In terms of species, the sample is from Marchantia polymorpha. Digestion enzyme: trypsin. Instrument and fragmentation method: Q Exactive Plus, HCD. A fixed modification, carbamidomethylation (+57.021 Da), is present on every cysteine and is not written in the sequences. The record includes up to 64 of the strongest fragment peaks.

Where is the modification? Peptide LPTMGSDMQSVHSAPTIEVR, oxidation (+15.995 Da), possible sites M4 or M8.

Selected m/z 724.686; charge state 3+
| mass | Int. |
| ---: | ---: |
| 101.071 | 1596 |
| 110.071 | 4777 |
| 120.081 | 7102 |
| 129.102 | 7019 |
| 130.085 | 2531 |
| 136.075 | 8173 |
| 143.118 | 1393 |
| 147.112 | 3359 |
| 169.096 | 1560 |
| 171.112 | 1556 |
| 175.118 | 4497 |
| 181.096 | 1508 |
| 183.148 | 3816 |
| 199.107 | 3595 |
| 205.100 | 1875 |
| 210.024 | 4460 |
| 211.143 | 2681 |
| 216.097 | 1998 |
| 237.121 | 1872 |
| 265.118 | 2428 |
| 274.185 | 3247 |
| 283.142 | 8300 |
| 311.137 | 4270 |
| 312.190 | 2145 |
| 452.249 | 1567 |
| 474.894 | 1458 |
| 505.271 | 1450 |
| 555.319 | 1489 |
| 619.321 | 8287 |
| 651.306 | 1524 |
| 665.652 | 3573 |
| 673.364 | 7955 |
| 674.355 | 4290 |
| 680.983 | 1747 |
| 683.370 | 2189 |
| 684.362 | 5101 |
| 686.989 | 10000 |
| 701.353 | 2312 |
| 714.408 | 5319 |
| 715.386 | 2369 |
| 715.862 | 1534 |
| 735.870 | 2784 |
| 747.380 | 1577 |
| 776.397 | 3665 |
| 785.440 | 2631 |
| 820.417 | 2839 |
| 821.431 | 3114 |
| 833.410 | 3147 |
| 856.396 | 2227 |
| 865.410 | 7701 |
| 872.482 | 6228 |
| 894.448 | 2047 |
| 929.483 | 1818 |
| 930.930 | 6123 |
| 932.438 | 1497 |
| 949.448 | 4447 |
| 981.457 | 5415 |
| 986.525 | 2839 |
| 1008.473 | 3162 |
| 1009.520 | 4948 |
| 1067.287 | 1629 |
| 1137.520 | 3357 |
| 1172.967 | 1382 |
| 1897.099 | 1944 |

When tested against y13++ at 735.870 and y16++ at 865.410, the placement at M8 holds and the placement at M4 does not. The modification sits at M8, so the peptide is LPTMGSDM[+15.9949]QSVHSAPTIEVR.

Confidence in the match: 99%
Annotation: 101.07 imm Q, 110.07 imm H, 175.12 y1, 183.15 a2, 211.14 b2, 274.19 y2, 312.19 b3, 505.27 y9++, 686.99 y19+++, 714.41 y6, 735.87 y13++, 785.44 y7, 833.41 y16-CH4SO++, 856.40 y16-H2O++, 865.41 y16++, 872.48 y8, 930.93 y17++, 949.45 y18-CH4SO++, 981.46 y18++